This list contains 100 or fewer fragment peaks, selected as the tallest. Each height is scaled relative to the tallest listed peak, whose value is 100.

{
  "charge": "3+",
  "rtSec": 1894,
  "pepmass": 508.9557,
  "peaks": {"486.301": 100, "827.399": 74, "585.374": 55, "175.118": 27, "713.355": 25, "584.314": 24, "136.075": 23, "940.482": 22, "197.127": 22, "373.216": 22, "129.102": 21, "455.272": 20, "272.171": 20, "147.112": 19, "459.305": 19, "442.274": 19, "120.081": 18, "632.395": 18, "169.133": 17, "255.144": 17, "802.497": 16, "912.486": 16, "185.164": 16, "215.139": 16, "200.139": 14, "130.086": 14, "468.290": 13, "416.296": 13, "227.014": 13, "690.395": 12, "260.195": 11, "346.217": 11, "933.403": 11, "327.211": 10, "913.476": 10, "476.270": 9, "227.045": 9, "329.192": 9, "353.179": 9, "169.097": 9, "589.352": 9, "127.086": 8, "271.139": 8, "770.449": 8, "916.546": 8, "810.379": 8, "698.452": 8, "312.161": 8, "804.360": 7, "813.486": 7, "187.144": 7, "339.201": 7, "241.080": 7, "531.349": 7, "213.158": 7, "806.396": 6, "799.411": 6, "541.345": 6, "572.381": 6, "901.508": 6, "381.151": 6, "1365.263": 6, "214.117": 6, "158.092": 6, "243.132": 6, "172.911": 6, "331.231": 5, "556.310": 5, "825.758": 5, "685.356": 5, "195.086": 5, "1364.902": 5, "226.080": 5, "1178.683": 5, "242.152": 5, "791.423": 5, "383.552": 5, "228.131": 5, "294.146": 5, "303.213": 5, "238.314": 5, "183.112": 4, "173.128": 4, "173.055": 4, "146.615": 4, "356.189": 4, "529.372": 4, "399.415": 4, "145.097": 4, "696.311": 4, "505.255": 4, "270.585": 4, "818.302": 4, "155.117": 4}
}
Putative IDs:
1. [+57.0215]-RLQEENLVITPR (70%)
Precursor neutral mass: 1523.845 Da
Peaks accounted for: 175.118 = y1 +R, 272.171 = y2 +P, 373.216 = y3 +T, 486.301 = y4 +I, 585.374 = y5 +V, 698.452 = y6 +L, 327.211 = b2 +[+57.0215]-RL, 455.272 = b3 +Q, 584.314 = b4 +E, 713.355 = b5 +E, 827.399 = b6 +N, 940.482 = b7 +L, 158.092 = y1-NH3, 255.144 = y2-NH3, 356.189 = y3-NH3, 468.290 = y4-H2O, 810.379 = b6-NH3, 912.486 = a7, 185.164 = internal LV-CO, 187.144 = internal IT-CO, 197.127 = internal IT-H2O, 200.139 = internal NL-CO, 213.158 = internal LV, 215.139 = internal IT, 228.131 = internal NL

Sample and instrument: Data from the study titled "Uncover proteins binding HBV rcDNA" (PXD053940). Source organism: Homo sapiens. Conditions of this sample: strain: HepG2-NTCP-K7; material: cell extract; time: 5 min; extract: streptavidin bead pull-down, urea elution. The protease used was trypsin. Acquisition details: instrument Orbitrap Exploris 480, fragmentation HCD.